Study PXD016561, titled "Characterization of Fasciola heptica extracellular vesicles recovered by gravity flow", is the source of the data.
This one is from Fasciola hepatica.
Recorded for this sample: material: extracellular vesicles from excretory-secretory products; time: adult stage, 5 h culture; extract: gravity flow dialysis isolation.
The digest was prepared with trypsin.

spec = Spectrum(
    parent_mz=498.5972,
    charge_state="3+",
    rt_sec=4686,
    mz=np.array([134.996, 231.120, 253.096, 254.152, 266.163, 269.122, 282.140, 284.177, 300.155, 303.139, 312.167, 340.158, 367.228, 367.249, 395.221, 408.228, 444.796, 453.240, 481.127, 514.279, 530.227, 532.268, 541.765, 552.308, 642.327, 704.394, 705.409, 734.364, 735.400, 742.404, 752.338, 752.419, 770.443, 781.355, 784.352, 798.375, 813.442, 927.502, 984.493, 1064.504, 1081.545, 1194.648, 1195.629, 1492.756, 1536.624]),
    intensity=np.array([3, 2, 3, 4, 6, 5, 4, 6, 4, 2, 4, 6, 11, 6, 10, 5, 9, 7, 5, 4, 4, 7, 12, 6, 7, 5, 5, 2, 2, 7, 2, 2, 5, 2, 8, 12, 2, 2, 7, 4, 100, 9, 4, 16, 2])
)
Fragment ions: 231.120 = internal VM | 253.096 = internal DH | 266.163 = y2-H2O | 284.177 = y2 | 300.155 = b3 | 532.268 = y10-H2O^2 | 742.404 = y6 | 752.419 = b8 | 813.442 = y7 | 927.502 = y8 | 984.493 = y9 | 1081.545 = y10 | 1194.648 = y11
Sequence: EGIIPGNALVMDHK
Assignment confidence: good, 90%
Elemental formula: C65H108N18O20S; Calculated mass: 1492.7708 Da; Explained intensity: 47%; From protein: Receptor Mediated Endocytosis (D915_007309, A0A4E0R247); Residues: 104-117; Species: Fasciola hepatica; Observed mass: 1492.770 Da